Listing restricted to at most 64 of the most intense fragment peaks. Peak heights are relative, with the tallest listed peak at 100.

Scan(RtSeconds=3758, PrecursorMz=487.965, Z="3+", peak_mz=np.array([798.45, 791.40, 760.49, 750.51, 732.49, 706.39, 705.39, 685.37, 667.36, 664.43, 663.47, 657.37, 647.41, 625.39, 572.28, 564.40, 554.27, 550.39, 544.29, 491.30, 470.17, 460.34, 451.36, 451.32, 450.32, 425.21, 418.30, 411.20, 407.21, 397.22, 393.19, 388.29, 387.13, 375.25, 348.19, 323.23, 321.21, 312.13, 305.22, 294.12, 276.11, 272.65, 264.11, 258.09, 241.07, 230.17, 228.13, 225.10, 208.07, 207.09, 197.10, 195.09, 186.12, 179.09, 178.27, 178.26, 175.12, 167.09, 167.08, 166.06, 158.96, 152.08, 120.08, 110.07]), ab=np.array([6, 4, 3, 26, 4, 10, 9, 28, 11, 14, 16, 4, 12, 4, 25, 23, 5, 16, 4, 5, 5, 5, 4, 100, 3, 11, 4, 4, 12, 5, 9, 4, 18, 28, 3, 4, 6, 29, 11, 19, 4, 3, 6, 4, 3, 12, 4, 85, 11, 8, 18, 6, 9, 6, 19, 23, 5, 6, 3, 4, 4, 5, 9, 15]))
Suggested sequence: SHSIFLINVK[TMTpro]
Confidence in the match: very strong
Modifications: a TMTpro tag on K10 | Formula: C62[13C]7H113N15[15N]2O17 | From protein: Kinesin-1 heavy chain (Kif5b, Q61768) | Residues: 204-213 | Protein's organism: Mus musculus | Observed mass: 1460.873 Da | Order taken from the database: S1-H2
Ion assignments: 110.07 = Imm-H, 120.08 = Imm-F, 197.10 = a2, 207.09 = b2-H2O, 225.10 = b2, 228.13 = int IN, 294.12 = b3-H2O, 305.22 = cleaved tag, 312.13 = b3, 348.19 = int SIF, 397.22 = a4, 407.21 = b4-H2O, 425.21 = b4, 451.32 = y1, 544.29 = a5, 550.39 = y2, 554.27 = b5-H2O, 572.28 = b5, 647.41 = y3-NH3, 657.37 = a6, 664.43 = y3, 667.36 = b6-H2O, 685.37 = b6, 760.49 = y4-NH3, 798.45 = b7

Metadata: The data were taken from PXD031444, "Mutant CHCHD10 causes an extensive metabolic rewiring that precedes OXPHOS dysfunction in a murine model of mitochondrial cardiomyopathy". The sample comes from Mus musculus. Recorded for this sample: material: heart. Proteins were proteolysed with trypsin. Fragment spectra were generated by HCD and measured on Orbitrap Fusion Lumos.